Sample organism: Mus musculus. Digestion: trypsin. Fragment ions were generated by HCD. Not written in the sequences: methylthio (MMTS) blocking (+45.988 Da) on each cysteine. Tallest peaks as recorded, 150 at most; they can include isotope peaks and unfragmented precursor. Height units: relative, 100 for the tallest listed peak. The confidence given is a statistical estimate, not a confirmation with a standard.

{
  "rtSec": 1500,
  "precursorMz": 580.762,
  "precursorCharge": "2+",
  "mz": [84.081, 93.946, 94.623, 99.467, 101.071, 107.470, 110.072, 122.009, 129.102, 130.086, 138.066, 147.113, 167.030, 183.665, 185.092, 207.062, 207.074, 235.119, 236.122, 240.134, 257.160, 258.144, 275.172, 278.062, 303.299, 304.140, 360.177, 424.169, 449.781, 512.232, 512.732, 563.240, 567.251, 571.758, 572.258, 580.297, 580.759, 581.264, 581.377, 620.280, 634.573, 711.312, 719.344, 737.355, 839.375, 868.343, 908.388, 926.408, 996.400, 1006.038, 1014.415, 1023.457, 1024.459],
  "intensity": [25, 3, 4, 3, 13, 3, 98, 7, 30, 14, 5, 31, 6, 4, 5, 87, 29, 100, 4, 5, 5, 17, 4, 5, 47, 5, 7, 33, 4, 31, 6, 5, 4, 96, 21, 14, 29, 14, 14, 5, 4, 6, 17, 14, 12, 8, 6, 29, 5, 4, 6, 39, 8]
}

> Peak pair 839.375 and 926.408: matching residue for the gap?
Gap: 87.033 | Match: serine (S) | Residue mass: 87.032

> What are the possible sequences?
HPSQSTVCQK (prob. 0.99)

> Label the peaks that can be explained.
imm(K-NH3) at 84.081, imm(Q) at 101.071, imm(H) at 110.072, y1-H2O at 129.102, y1-NH3 at 130.086, y1 at 147.113, internal-PS at 185.092, b2 at 235.119, b2 iso1 at 236.122, y2-H2O at 257.160, y2-NH3 at 258.144, y2 at 275.172, internal-CQ at 278.062, b3-H2O at 304.140, b7-H2O^2 at 360.177, y3 at 424.169, y9^2 at 512.232, y9^2 iso1 at 512.732, prec-H2O^2 at 571.758, prec-H2O^2 iso1 at 572.258, prec^2 at 580.759, prec^2 iso1 at 581.264, b6-H2O at 620.280, y6 at 711.312, b7-H2O at 719.344, b7 at 737.355, y7 at 839.375, b8-H2O at 868.343, y8-H2O at 908.388, y8 at 926.408, b9-H2O at 996.400, b9 at 1014.415, y9 at 1023.457, y9 iso1 at 1024.459

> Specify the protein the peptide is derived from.
Ankyrin repeat domain-containing protein 11 (Ankrd11, E9Q4F7), residues 139 to 148.

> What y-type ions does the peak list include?
y1, y2, y3, y6, y7, y8 and y9.

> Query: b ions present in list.
b2, b7 and b9.

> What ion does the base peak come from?
m/z 235.119 corresponds to b2, i.e. the first 2 residues (HP), charge 1+.